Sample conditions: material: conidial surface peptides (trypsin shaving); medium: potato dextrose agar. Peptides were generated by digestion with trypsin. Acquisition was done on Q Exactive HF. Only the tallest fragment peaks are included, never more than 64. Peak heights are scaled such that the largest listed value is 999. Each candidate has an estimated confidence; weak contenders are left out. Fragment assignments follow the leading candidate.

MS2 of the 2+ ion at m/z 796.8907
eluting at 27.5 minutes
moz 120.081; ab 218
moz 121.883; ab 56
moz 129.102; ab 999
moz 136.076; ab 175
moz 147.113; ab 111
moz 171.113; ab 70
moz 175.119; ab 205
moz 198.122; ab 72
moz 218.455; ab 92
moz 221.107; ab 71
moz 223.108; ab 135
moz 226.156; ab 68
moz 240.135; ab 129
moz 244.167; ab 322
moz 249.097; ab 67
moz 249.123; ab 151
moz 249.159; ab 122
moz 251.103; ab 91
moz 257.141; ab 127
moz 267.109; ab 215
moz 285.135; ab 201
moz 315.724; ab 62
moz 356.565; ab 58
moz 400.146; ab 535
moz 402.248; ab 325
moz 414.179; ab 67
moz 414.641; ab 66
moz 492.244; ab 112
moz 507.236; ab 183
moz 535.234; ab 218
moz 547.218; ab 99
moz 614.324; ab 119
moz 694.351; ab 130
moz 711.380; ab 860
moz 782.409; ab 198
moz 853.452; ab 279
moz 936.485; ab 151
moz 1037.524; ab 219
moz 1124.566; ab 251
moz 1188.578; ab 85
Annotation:
  711.380 y6
  402.248 y3
  853.452 y8
  1124.566 y11-CH4SO
  120.081 imm F
  175.119 y1
  782.409 y7
  936.485 y9-CH4SO
  249.123 a2
  694.351 y6-NH3
  240.135 internal AAP
  614.324 y5
  492.244 b4
  1188.578 y11
ID: FEKSTM(ox)AAPPDNLR (99%)
Modified residues: oxidation on M6 | Calculated monoisotopic mass: 1591.7664 Da | Mass error: +0.3 ppm | Matched intensity: 42% | Bonds covered: 8 of 13 | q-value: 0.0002 | Neutral mass: 1591.767 Da | Peptide ends: one end was not made by the enzyme